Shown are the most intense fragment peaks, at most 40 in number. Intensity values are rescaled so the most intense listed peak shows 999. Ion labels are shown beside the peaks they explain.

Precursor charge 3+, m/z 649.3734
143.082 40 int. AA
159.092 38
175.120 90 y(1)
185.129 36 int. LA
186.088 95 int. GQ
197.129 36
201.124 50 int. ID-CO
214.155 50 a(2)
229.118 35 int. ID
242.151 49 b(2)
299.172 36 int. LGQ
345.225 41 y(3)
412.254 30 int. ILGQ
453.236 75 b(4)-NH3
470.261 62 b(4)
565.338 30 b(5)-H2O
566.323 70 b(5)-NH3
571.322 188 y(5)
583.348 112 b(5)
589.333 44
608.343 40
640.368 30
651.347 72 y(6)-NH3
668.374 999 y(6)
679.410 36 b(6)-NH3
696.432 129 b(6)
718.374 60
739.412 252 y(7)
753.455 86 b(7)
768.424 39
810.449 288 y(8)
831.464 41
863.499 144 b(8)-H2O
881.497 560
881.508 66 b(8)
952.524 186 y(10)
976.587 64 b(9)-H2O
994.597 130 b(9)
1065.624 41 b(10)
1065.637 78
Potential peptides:
1. QLIDILGQLAAAAPPEVAR	99%
Modified residues: none; Chemical formula: C87H148N24O26; Theoretical neutral mass: 1945.0997 Da; Matched intensity: 79%; Bond coverage: 14 of 18; Protein: Ski2-like helicase (SRIMR7_33485, A0ABY3ZA98); Position in protein: 901-919; Measured neutral mass: 1945.098 Da; Residues whose order the peaks leave open: Q1-L2, I3-D4, P15-E16, V17-A18

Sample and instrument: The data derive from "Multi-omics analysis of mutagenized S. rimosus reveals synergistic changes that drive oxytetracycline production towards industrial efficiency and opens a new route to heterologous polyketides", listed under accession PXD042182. Species of origin: Streptomyces rimosus subsp. rimosus. Conditions of this sample: material: cells. Digestion of the proteins employed trypsin. Source instrument: Q Exactive HF. Peaks come from MaxQuant's processed lists, in which most multiply charged fragments are given as 1+.